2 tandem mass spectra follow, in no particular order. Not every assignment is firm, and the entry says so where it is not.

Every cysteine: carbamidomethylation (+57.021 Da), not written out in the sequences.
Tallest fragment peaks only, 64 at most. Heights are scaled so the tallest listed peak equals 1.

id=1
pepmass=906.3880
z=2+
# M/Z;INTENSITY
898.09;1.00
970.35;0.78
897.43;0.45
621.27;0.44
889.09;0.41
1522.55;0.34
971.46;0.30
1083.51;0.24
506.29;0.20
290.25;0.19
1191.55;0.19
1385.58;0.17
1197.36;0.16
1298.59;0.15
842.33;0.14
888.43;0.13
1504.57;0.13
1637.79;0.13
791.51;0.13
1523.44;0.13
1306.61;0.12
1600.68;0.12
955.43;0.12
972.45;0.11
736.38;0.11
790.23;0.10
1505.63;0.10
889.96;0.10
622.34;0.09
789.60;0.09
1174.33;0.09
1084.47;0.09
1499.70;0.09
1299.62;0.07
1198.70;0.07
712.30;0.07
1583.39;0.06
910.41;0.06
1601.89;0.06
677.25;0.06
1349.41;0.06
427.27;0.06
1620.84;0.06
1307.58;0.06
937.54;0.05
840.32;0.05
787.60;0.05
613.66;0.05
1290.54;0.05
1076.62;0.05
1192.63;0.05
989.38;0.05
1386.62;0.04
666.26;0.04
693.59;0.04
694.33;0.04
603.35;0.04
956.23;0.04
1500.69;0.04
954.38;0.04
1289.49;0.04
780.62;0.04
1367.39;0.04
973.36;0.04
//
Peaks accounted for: y2 290.25, y4 506.29, y5 621.27, y6 736.38, y8 970.35, y9 1083.51, y11 1298.59, y12 1385.58, y12^2+ 693.59, y13 1499.70, y14 1600.68, b4 427.27, b8 842.33, b9 989.38, b10 1076.62, b11 1191.55, b12 1306.61, b14 1522.55, b15 1637.79, y5-H2O 603.35, b7-NH3 712.30, b12-NH3 1289.49, b14-H2O 1504.57, p-H2O^2+ 897.43, y5 iso1 622.34, y9 iso1 1084.47, b11 iso1 1192.63, y11 iso1 1299.62, b12 iso1 1307.58, y12 iso1 1386.62, y13 iso1 1500.69, b14 iso1 1523.44
Peptide: PNTNSTNLFSDDTDDR, probability 99%
Error: +0.5 ppm
Precursor neutral mass: 1810.761 Da
Cleavage: one end was not made by the enzyme
Order not shown by the fragments: P1-N2, T6-N7, T13-D14

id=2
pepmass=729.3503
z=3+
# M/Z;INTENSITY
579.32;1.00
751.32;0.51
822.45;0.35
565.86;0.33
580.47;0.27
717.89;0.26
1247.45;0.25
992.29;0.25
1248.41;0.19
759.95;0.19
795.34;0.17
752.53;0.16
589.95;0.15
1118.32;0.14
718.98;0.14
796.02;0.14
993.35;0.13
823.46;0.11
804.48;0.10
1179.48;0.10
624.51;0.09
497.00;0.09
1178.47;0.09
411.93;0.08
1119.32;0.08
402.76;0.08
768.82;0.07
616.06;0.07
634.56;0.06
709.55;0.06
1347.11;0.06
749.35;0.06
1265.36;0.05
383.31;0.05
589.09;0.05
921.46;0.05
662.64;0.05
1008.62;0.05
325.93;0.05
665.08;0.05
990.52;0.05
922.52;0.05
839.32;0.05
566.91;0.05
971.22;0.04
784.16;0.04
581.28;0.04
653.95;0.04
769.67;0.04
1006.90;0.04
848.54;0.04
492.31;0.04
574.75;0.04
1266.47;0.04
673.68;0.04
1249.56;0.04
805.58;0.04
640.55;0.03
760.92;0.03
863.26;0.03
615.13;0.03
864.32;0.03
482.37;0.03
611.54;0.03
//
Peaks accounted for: y3 383.31, y4 482.37, y5 579.32, y7 751.32, y8 822.45, y9 921.46, y10 1008.62, y15^3+ 565.86, b5 492.31, b7 749.35, b8 863.26, b9 992.29, b9^2+ 497.00, b10 1178.47, b10^2+ 589.95, b11 1265.36, b14^2+ 768.82, y10-H2O 990.52, b11-H2O 1247.45, b11-H2O^2+ 624.51, b14-H2O^2+ 759.95, b15-H2O^2+ 795.34, b15^2+ or y8-H2O 804.48, y5 iso1 580.47, y8 iso1 823.46, b9 iso1 993.35, b11-H2O iso1 1248.41, b11 iso1 1266.47
Peptide: GN(-nh3)LSHQENEWSVATAPVHAR, probability 35%; GNLSHQ(-nh3)ENEWSVATAPVHAR, probability 30%; GNLSHQEN(-nh3)EWSVATAPVHAR, probability 5%; anything else, probability 30%
Precursor neutral mass: 2185.029 Da

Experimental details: The biological source of the sample is Arabidopsis thaliana. Enzyme: trypsin. The instrument was LTQ Orbitrap. Low-resolution MS/MS; allow 0.5 m/z on fragment masses.